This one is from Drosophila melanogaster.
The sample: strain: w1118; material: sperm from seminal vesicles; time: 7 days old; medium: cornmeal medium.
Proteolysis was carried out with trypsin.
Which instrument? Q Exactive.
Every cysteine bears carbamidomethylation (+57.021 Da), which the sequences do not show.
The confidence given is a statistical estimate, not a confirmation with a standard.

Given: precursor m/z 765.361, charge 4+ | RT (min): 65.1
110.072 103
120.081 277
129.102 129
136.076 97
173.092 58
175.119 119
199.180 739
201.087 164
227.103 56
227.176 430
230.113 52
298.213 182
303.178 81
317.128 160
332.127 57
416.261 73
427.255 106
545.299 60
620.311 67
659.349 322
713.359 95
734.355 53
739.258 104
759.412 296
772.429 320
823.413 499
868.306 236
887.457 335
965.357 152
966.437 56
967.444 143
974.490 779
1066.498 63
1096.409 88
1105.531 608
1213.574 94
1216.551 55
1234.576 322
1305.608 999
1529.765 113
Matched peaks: 110.072 [immonium H], 120.081 [immonium F], 129.102 [y(1)-H2O], 136.076 [immonium Y], 713.359 [y(6)]
Best hit: SGKQEFECSVTEHIPEYNPLHDSNLK (60%); alternatively something else (40%)
Observed mass: 3057.415 Da